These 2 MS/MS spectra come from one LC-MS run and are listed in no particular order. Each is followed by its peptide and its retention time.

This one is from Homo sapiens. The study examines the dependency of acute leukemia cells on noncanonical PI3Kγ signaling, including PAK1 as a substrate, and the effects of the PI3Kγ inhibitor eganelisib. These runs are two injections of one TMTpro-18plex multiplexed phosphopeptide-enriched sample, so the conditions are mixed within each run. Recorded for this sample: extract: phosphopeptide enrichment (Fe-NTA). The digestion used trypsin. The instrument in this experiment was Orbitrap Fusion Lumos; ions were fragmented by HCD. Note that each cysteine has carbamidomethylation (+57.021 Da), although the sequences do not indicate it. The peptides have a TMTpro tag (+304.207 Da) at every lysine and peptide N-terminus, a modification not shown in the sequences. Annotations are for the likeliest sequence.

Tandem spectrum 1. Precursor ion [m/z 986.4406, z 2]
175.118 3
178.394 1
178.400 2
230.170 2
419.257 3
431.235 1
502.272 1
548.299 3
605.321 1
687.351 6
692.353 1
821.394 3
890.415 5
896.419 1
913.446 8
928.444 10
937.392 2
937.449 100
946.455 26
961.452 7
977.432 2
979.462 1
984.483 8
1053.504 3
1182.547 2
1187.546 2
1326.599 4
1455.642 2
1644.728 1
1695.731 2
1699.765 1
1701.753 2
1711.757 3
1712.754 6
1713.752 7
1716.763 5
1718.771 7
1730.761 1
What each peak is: {"175.118": "y1+ +R", "431.235": "y3+ +QQ", "502.272": "y4+ +A", "687.351": "y6+ +GQ", "913.446": "y8+ +PE", "984.483": "y9+ +A", "419.257": "b1+ +N", "548.299": "b2+ +E", "605.321": "b3+ +G", "692.353": "b4+ +S", "821.394": "b5+ +E", "896.419": "y8-NH3+", "1053.504": "y10-H3PO4+", "1182.547": "y11-H3PO4+", "1326.599": "y13-H3PO4+", "1455.642": "y14-H3PO4+", "890.415": "b6-H3PO4+", "961.452": "b7-H3PO4+", "1187.546": "b9-H3PO4+", "937.449": "prec-H3PO4++", "977.432": "prec-H2O++"}
Rank 1: NEGSES(+79.97)APEGQAQQR
ID confidence: confident, 99%
RT: 9.0 min

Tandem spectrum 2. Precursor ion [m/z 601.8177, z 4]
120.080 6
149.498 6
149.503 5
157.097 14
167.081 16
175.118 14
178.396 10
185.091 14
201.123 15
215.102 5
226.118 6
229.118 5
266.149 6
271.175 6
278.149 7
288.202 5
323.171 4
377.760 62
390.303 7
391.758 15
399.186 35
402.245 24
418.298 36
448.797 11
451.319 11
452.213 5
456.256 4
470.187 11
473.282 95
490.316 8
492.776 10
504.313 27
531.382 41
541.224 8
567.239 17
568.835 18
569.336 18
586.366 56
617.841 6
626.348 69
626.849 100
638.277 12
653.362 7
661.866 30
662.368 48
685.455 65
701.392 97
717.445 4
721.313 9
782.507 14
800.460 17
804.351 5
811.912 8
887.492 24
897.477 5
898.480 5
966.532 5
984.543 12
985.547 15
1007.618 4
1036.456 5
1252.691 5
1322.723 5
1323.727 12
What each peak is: {"175.118": "y1+ +R", "288.202": "y2+ +I", "402.245": "y3+ +N", "473.282": "y4+ +A", "586.366": "y5+ +I", "701.392": "y6+ +D", "800.460": "y7+ +V", "887.492": "y8+ +S", "984.543": "y9+ +P", "492.776": "y9++", "418.298": "b1+ +I", "531.382": "b2+ +L", "271.175": "y2-NH3+", "456.256": "y4-NH3+", "569.336": "y5-NH3+", "966.532": "y9-H2O+", "685.455": "b4-H3PO4+", "782.507": "b5-H3PO4+", "1007.618": "b7-H3PO4+", "1322.723": "b10-H3PO4+", "390.303": "a1+", "157.097": "internal-PS-CO", "167.081": "internal-PS-H2O", "185.091": "internal-PS", "201.123": "internal-DI-CO", "215.102": "internal-VD", "226.118": "internal-PQ", "229.118": "internal-DI", "323.171": "internal-PPQ", "399.186": "internal-PSVD", "452.213": "internal-PPQE", "470.187": "internal-PQED", "541.224": "internal-PQEDA", "567.239": "internal-PPQED", "638.277": "internal-PPQEDA"}
Rank 1: ILAT(+79.97)PPQEDAPSVDIANIR
ID confidence: confident, 99%
RT: 97.7 min